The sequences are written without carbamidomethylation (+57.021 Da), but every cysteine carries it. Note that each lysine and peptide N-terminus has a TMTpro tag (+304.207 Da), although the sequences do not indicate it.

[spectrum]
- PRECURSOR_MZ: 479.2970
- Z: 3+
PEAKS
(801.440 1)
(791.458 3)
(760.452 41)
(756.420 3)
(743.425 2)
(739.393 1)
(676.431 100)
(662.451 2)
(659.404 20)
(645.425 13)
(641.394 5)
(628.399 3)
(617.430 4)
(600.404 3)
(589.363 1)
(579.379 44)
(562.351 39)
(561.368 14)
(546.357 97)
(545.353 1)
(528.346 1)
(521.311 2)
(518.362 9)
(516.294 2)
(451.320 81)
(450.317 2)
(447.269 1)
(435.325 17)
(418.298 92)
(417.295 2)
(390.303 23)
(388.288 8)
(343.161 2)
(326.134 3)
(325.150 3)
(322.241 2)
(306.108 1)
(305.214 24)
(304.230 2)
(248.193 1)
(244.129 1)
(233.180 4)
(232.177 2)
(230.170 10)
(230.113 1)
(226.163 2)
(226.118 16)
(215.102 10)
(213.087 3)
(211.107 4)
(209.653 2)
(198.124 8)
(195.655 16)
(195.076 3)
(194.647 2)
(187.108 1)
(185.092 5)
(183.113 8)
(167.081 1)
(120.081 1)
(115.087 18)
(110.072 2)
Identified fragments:
- 451.32: y1+ +K
- 226.16: y1++
- 579.38: y2+ +Q
- 676.43: y3+ +P
- 791.46: y4+ +D
- 418.30: b1+ +I
- 546.36: b2+ +Q
- 645.43: b3+ +V
- 760.45: b4+ +D
- 561.37: y2-H2O+
- 562.35: y2-NH3+
- 659.40: y3-NH3+
- 528.35: b2-H2O+
- 628.40: b3-NH3+
- 743.43: b4-NH3+
- 390.30: a1+
- 518.36: a2+
- 617.43: a3+
- 185.09: internal DP-CO
- 187.11: internal VD-CO
- 198.12: internal PQ-CO
- 213.09: internal DP
- 215.10: internal VD
- 226.12: internal PQ
- 343.16: internal QVD
- 305.21: whole tag
What it could be:
- IQVDPQK | 0.99
PTMs: only the fixed ones
Elemental formula: C52[13C]14H112N12[15N]4O18
Mass error: +0.0 ppm
Matched intensity: 82%
Bonds covered: 6 of 6
Source protein: Solute carrier family 25 member 3 (SLC25A3, A0A9F2NG84)
Taxon: Python bivittatus
Order not fixed by the main ion series: none

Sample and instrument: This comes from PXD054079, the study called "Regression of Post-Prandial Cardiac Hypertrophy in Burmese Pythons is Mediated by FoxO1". The biological source of the sample is Python bivittatus. Recorded for this sample: material: heart ventricle tissue; mixed: pooled feeding timepoints (TMT multiplex). Digestion of the proteins employed trypsin. Run on Q Exactive HF-X. Fragment m/z values are singly charged equivalents where a charge could be assigned, and as recorded otherwise.